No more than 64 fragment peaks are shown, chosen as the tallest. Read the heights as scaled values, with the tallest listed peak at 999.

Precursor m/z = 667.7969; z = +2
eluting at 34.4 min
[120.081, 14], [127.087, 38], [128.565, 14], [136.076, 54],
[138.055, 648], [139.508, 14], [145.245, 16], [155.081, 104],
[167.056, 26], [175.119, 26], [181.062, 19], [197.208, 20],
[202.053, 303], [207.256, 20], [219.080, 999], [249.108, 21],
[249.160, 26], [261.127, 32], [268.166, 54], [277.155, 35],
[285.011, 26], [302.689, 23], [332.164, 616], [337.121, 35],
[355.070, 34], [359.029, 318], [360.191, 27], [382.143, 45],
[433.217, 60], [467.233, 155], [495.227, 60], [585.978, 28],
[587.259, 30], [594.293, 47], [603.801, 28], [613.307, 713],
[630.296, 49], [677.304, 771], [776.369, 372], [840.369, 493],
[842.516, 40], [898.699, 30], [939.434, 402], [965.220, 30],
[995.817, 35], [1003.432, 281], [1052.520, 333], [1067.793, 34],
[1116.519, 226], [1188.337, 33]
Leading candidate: AM[Oxidation]LYYPM[Oxidation]SNGR [high, 99%]
PTMs: oxidation on M2 and oxidation on M7 | Error: -0.2 ppm | Intensity explained: 75% | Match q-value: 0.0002 | Protein's organism: Candidatus Thiodictyon | Precursor neutral mass: 1333.579 Da
Annotated peaks: 175.119 [y1], 433.217 [y4], 677.304 [y6], 840.369 [y7], 1003.432 [y8], 1116.519 [y9], 219.080 [b2], 332.164 [b3], 495.227 [b4], 613.307 [y6-64], 776.369 [y7-64], 939.434 [y8-64], 1052.520 [y9-64], 155.081 [b2-64], 268.166 [b3-64], 594.293 [b5-64], 467.233 [a4], 249.160 [LY-28 internal], 261.127 [M[Oxidation]L internal], 277.155 [LY internal], 136.076 [imm Y]

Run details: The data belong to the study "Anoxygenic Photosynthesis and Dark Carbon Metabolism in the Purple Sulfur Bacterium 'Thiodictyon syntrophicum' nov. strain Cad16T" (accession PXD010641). Species: Candidatus Thiodictyon syntrophicum str. Cad16. Conditions of this sample: strain: Cad16T; genome: GCA_002813775.1; material: cells from in situ dialysis bag culture; medium: autotrophic Pfennig's medium II; setting: Lake Cadagno chemocline, in situ. The protease used was trypsin. The peptide ions were fragmented by HCD; the mass spectrometer was Q Exactive.